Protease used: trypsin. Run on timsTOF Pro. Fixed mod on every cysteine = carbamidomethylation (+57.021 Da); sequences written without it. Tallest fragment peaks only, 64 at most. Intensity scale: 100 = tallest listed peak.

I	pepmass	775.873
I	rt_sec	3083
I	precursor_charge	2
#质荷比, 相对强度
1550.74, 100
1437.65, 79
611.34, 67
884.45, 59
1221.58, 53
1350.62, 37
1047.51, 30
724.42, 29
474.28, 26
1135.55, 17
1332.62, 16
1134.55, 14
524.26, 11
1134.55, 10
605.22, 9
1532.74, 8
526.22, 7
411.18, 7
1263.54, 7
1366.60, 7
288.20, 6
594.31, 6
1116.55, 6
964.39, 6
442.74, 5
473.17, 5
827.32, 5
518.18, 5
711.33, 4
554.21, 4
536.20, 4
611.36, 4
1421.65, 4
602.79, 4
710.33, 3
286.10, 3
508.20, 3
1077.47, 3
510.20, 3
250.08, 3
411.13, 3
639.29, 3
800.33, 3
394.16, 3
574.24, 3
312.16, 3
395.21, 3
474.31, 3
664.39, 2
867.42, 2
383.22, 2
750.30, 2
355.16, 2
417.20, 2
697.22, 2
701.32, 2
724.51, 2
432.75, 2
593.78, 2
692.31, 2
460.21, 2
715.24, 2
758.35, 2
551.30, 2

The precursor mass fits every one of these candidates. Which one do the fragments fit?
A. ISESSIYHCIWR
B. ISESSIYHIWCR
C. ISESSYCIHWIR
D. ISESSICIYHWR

C (ISESSYCIHWIR). Matched b and y ions: 9 for A, 7 for B, 15 for C and 7 for D.

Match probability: 0.99
Annotation: 288.20 y2 | 312.16 b3-H2O | 411.18 internal CIH | 417.20 b4 | 474.28 y3 | 524.26 y7^2+ | 574.24 internal YCIH | 594.31 y4-NH3 | 611.34 y4 | 710.33 y11-H2O^2+ | 724.42 y5 | 827.32 b7 | 867.42 y6-NH3 | 884.45 y6 | 1047.51 y7 | 1077.47 b9 | 1116.55 y8-H2O | 1134.55 y8 | 1221.58 y9 | 1263.54 b10 | 1332.62 y10-H2O | 1350.62 y10 | 1437.65 y11 | 1550.74 parent